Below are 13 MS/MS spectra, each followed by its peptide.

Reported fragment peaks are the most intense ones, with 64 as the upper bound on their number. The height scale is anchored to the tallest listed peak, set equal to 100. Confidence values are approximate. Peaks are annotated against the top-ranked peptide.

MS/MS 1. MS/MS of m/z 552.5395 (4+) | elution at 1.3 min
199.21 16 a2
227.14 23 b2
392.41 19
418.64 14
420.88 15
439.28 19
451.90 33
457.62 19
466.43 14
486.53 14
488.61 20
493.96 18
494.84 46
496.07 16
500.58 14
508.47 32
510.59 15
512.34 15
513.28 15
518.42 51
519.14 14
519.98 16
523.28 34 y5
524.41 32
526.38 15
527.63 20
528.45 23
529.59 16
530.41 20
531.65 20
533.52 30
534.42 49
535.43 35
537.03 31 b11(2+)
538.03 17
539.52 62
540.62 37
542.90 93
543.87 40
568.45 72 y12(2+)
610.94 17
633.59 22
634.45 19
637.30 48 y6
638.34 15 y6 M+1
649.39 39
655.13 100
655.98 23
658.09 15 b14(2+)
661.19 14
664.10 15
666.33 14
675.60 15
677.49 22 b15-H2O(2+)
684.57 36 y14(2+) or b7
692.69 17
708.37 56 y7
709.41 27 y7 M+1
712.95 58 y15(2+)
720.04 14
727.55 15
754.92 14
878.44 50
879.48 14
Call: IITIGSVVGTMGNAGQANYAAAK
Confidence in the match: 90%
Formula: C95H159N27O31S | Matched intensity: 25% | Backbone bonds with an ion: 7 of 22 | Observed mass: 2206.129 Da | Residues whose order the peaks leave open: T3-V8, G9-M11, G12-A14, G15-Q16, Y19-K23

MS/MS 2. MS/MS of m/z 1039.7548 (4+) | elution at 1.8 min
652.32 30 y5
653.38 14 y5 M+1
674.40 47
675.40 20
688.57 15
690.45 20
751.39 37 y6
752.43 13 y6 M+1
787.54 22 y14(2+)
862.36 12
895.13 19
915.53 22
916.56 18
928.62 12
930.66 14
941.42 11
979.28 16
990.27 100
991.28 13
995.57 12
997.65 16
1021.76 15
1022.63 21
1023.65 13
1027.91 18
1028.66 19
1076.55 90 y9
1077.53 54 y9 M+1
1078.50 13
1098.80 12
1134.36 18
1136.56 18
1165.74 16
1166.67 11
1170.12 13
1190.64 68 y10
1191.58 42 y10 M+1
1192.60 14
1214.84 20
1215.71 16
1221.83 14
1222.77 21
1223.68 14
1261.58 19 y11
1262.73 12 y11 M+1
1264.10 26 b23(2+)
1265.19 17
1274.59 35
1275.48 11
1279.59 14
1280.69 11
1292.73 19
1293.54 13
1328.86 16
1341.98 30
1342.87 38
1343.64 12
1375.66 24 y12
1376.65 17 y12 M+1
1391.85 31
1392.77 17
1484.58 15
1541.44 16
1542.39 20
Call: VHDTDGNLVFTHNLDSNIASDLFGVVNANPDIVTNVYR
Confidence in the match: 90%
Formula: C182H279N51O61 | Matched intensity: 33% | Backbone bonds with an ion: 8 of 37 | Observed mass: 4154.990 Da | Residues whose order the peaks leave open: V1-F23, P30-I32, T34-R38

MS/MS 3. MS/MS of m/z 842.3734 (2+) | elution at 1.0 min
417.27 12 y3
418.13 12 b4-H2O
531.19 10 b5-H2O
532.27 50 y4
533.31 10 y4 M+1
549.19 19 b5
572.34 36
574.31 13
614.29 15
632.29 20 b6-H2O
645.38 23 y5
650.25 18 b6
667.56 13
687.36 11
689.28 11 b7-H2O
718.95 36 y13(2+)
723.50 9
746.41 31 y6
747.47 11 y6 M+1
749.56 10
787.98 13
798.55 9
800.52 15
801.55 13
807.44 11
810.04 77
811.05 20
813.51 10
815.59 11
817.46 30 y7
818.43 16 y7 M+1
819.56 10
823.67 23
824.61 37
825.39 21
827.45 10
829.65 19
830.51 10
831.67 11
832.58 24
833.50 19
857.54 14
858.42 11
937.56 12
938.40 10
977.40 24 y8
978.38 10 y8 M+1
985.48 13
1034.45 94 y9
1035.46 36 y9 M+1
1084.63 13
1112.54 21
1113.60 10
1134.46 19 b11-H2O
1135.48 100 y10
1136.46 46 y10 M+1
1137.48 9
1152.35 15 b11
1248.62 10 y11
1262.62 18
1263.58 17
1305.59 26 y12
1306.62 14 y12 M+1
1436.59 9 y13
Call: SC[Carbamidomethyl]MGLTGC[Carbamidomethyl]ATIDELR
Confidence in the match: 99%
Formula: C66H114N20O25S3 | Matched intensity: 53% | Backbone bonds with an ion: 11 of 14 | Observed mass: 1682.732 Da | Residues whose order the peaks leave open: S1-C2, E13-R15

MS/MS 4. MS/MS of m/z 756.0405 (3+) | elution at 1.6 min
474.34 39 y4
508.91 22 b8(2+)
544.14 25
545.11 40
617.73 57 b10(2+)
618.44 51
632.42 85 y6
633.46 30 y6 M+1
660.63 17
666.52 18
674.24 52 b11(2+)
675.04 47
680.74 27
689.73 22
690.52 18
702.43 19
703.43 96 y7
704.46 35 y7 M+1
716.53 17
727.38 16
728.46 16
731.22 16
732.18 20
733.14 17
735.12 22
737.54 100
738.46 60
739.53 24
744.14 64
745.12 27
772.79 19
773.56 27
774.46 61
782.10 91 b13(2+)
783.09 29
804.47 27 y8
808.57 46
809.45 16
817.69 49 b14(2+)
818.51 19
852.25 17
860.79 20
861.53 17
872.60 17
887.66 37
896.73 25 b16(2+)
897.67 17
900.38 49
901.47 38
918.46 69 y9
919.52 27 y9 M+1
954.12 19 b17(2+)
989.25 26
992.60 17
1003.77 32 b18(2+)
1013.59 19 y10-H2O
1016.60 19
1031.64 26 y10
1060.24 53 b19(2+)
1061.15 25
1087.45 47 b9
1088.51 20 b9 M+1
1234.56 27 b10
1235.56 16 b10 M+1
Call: HYTVEEWAAFINTASADVLK via the M+1 peak
Confidence in the match: 90%
Formula: C104H153N25O32 | Matched intensity: 45% | Backbone bonds with an ion: 11 of 19 | Observed mass: 2265.100 Da (M+1 peak) | Residues whose order the peaks leave open: H1-A8, S15-A16

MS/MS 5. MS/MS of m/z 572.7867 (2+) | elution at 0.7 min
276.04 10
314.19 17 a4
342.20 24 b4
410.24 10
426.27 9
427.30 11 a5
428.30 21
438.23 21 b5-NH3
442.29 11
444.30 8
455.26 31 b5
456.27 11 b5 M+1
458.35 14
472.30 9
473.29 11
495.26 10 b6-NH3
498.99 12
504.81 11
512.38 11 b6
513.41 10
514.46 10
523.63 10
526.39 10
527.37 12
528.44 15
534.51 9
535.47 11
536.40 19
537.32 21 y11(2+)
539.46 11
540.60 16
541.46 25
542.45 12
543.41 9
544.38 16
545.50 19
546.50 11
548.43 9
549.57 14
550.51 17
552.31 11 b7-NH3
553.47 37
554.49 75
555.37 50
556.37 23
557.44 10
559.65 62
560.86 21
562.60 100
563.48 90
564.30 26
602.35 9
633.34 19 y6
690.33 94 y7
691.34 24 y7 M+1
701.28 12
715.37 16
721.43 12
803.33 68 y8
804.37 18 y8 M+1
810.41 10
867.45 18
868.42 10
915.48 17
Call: AGNVIGGGDWAK
Confidence in the match: 90%
Formula: C50H77N15O16 | Matched intensity: 28% | Backbone bonds with an ion: 4 of 11 | Observed mass: 1143.559 Da | Residues whose order the peaks leave open: G2-V4, G7-K12

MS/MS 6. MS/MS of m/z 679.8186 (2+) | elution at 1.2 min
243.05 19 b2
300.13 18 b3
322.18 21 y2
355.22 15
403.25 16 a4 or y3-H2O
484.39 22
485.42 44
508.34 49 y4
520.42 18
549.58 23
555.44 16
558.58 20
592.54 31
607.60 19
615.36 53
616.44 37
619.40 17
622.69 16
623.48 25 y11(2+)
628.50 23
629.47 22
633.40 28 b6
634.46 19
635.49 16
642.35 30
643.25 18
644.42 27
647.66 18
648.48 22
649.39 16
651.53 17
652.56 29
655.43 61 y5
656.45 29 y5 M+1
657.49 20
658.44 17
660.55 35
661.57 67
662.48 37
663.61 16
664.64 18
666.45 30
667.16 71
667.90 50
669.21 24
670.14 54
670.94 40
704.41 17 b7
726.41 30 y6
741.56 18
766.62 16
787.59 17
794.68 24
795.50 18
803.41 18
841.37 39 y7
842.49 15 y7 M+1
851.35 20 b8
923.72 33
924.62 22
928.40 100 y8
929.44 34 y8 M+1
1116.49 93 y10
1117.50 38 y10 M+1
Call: LEGMSDAFSVFR
Confidence in the match: 99%
Formula: C60H91N15O19S | Matched intensity: 35% | Backbone bonds with an ion: 9 of 11 | Observed mass: 1357.623 Da | Residues whose order the peaks leave open: S9-V10, F11-R12

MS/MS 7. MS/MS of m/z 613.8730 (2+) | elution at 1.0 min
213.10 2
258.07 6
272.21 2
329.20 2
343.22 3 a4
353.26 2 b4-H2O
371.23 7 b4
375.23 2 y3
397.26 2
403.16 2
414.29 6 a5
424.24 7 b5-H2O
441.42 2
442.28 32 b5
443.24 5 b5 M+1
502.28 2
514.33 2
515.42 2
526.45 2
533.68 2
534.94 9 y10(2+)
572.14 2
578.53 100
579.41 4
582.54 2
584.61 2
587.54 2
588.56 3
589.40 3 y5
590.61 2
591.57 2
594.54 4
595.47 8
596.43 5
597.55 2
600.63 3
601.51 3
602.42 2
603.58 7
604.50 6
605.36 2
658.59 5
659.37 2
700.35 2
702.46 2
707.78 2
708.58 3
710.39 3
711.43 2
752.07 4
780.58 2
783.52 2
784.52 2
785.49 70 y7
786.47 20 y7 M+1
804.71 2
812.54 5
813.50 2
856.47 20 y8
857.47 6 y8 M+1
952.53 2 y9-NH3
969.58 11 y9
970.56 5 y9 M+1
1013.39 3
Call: SAVLAPVTIVTR
Confidence in the match: 99%
Formula: C55H99N15O16 | Matched intensity: 48% | Backbone bonds with an ion: 6 of 11 | Observed mass: 1225.731 Da | Residues whose order the peaks leave open: S1-A2, P6-V7, T8-I9, V10-R12

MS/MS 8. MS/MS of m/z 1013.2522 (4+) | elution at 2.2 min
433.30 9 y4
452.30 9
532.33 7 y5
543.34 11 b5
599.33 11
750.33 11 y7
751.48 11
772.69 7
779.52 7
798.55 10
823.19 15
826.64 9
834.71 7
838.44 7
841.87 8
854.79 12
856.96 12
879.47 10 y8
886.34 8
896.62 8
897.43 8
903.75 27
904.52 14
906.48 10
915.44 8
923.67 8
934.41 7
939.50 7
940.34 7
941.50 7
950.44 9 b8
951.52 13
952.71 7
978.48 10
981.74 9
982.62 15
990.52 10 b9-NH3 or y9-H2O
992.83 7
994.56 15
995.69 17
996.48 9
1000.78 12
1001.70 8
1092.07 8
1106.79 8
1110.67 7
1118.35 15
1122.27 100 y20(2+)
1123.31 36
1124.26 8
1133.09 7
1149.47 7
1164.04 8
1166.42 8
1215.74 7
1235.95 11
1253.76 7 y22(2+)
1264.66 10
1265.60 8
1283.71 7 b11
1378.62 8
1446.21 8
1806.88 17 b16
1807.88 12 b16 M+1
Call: TTLLNPYFGEFGGM[Oxidation]YVPQILM[Oxidation]PALSRLEEAFVSAQK
Confidence in the match: 90%
Formula: C186H285N43O54S2 | Matched intensity: 28% | Backbone bonds with an ion: 9 of 35 | Observed mass: 4048.980 Da | Residues whose order the peaks leave open: T1-N5, P6-F8, G9-F11, G12-M14, Y15-V16, P17-E28, A30-F31, S33-K36

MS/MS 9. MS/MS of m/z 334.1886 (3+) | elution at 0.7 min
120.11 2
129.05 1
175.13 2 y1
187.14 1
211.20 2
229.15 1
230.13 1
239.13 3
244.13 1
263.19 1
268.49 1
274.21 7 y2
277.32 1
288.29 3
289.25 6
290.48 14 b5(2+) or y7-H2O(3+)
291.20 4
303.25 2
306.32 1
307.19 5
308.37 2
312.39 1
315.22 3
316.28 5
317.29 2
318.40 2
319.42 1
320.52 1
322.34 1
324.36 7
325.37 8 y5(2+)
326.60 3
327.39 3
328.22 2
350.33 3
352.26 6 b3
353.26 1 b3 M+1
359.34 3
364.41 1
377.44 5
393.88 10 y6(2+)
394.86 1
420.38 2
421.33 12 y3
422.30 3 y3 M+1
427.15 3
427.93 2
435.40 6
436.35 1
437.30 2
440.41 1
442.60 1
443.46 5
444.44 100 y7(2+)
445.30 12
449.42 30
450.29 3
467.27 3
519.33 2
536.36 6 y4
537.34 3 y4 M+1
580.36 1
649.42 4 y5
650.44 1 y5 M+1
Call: LTHIDFVR
Confidence in the match: 99%
Formula: C46H73N13O12 | Matched intensity: 52% | Backbone bonds with an ion: 7 of 7 | Observed mass: 999.544 Da | Residues whose order the peaks leave open: none

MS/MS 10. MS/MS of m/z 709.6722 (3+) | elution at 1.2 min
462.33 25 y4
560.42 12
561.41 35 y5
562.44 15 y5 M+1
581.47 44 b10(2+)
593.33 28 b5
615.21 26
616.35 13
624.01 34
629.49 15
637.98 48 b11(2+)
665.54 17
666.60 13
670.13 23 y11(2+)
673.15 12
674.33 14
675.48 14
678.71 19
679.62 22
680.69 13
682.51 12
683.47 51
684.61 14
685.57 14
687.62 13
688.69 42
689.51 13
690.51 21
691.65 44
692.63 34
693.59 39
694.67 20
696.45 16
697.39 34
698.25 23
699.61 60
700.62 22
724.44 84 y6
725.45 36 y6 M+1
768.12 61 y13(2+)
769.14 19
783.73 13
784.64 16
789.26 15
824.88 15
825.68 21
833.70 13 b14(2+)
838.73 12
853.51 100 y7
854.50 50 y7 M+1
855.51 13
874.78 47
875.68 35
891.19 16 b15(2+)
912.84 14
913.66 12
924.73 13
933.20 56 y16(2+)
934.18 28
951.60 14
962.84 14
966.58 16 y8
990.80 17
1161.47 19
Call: FDDTNPVKEDIEYVDSIK
Confidence in the match: 99%
Formula: C94H143N21O35 | Matched intensity: 39% | Backbone bonds with an ion: 9 of 17 | Observed mass: 2125.995 Da | Residues whose order the peaks leave open: F1-D2, D3-N5, P6-V7, K8-D10, S16-K18

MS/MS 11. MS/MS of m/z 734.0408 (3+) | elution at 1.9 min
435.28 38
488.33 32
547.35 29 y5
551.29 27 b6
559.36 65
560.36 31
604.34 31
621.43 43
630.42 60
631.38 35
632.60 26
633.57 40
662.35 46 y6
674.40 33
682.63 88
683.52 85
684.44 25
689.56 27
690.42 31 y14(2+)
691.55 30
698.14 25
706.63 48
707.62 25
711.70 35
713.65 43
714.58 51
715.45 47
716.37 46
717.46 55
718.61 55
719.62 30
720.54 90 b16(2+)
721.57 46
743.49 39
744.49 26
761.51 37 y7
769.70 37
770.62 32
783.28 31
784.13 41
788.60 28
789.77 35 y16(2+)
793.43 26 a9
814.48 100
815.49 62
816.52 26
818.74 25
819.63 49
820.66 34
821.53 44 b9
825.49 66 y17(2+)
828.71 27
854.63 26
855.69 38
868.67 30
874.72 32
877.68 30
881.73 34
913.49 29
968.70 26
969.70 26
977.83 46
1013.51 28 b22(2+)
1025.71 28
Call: [Gln->pyro-Glu]-QIAAALAQAGNVAGGYVDGMLAR
Confidence in the match: 90%
Formula: C95H154N28O30S | Matched intensity: 18% | Backbone bonds with an ion: 7 of 22 | Observed mass: 2199.101 Da | Residues whose order the peaks leave open: Q1-L6, Q8-A9, G10-Y16, G19-A22

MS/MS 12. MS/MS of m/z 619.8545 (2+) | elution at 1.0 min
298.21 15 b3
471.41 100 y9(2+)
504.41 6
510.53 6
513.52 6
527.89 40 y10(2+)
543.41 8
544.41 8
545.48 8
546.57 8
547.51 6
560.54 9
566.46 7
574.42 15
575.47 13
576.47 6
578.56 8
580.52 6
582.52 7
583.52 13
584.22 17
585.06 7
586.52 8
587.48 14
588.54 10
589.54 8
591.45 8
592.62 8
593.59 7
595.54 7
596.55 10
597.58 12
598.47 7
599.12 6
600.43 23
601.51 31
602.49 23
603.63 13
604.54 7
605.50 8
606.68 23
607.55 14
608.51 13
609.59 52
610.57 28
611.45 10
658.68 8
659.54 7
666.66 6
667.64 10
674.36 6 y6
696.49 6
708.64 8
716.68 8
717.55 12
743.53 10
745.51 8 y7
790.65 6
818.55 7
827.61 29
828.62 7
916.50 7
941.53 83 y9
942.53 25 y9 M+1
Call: AIIPVADEVGVR
Confidence in the match: 90%
Formula: C55H95N15O17 | Matched intensity: 30% | Backbone bonds with an ion: 4 of 11 | Observed mass: 1237.694 Da | Residues whose order the peaks leave open: A1-I2, P4-V5, D7-R12

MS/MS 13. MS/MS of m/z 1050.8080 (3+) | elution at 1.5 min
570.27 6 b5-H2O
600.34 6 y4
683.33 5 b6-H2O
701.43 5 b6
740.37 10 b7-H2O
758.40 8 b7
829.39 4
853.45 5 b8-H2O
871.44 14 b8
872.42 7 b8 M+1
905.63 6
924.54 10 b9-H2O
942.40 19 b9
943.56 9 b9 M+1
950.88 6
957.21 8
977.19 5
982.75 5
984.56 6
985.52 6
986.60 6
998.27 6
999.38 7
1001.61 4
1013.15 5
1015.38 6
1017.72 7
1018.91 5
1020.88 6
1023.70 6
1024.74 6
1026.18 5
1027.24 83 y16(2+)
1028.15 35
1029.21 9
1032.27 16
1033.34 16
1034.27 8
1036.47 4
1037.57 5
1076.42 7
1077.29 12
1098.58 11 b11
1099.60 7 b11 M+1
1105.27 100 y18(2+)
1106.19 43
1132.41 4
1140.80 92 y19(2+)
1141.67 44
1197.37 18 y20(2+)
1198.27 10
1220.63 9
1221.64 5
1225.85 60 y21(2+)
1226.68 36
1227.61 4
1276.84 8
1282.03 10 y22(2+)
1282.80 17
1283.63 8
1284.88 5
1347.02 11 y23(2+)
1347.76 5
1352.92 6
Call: EAEEELGIAGVPFAEHGLFYFEDQHC[Carbamidomethyl]R
Confidence in the match: 90%
Formula: C141H200N36O45S | Matched intensity: 53% | Backbone bonds with an ion: 8 of 26 | Observed mass: 3149.402 Da | Residues whose order the peaks leave open: E1-E4, G10-V11, P12-D23, Q24-R27

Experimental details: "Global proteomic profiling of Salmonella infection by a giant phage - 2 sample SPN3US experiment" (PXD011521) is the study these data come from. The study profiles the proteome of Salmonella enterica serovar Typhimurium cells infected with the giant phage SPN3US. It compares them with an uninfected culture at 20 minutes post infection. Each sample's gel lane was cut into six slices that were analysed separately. The digesting enzyme was trypsin. The instrument was LTQ Orbitrap Velos. Fragment m/z values are accurate only to about 0.5.